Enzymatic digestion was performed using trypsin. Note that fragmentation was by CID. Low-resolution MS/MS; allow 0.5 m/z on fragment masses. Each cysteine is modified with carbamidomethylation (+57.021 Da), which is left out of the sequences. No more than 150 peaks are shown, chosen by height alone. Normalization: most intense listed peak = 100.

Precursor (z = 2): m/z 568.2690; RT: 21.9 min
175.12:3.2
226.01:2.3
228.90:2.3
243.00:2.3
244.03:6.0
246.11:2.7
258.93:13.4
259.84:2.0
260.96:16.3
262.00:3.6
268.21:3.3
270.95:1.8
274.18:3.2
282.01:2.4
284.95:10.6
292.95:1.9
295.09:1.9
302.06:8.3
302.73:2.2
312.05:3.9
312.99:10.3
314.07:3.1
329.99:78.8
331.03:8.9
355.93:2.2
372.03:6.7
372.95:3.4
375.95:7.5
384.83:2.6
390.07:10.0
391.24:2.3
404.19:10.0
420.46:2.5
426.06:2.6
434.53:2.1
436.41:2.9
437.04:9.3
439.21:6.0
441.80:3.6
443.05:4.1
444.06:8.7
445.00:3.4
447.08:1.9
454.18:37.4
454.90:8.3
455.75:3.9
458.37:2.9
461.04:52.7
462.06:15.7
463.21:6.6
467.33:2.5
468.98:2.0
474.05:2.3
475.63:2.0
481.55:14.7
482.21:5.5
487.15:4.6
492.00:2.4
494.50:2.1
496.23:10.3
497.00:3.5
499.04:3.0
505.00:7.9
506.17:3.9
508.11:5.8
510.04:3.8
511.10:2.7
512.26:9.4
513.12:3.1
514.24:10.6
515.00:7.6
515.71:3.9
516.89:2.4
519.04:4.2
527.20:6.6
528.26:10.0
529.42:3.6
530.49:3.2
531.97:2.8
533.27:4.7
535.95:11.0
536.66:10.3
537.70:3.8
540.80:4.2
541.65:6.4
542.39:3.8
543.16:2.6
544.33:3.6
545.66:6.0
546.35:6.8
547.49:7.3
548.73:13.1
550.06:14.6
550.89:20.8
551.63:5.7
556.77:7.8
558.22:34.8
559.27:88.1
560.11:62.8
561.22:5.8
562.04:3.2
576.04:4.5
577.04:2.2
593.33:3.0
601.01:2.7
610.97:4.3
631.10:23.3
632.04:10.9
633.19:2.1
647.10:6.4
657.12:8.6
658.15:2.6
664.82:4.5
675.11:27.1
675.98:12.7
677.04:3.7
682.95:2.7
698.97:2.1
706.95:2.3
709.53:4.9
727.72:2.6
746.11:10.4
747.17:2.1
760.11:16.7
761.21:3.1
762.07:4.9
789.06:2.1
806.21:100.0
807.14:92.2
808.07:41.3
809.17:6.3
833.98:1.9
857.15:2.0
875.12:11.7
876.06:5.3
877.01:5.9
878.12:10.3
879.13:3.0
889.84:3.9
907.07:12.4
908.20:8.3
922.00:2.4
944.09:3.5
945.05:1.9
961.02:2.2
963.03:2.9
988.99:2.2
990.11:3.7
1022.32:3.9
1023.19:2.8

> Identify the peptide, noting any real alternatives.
{"LDM(+15.99)EAVAENK": 0.99}

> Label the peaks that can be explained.
228.90 b2 | 243.00 y2-H2O | 260.96 y2 | 375.95 b3 | 390.07 y3 | 391.24 y3 M+1 | 443.05 y4-H2O | 444.06 y4-NH3 | 445.00 y4-NH3 M+1 | 454.18 y8^2 | 461.04 y4 | 462.06 y4 M+1 | 505.00 b4 | 559.27 prec-H2O^2 | 560.11 y5 | 561.22 y5 M+1 | 576.04 b5 | 577.04 b5 M+1 | 631.10 y6 | 632.04 y6 M+1 | 657.12 b6-H2O | 658.15 b6-H2O M+1 | 675.11 b6 | 675.98 b6 M+1 | 746.11 b7 | 747.17 b7 M+1 | 760.11 y7 | 761.21 y7 M+1 | 857.15 b8-H2O | 875.12 b8 | 876.06 b8 M+1 | 1022.32 y9 | 1023.19 y9 M+1

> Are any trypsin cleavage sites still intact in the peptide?
Missed sites: 0.

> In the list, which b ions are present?
b2, b3, b4, b5, b6, b7 and b8.

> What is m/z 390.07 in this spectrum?
At m/z 390.07 the ion is y3, which denotes the last 3 residues (ENK), charge 1+.

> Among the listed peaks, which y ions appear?
y2, y3, y4, y5, y6, y7, y8 and y9.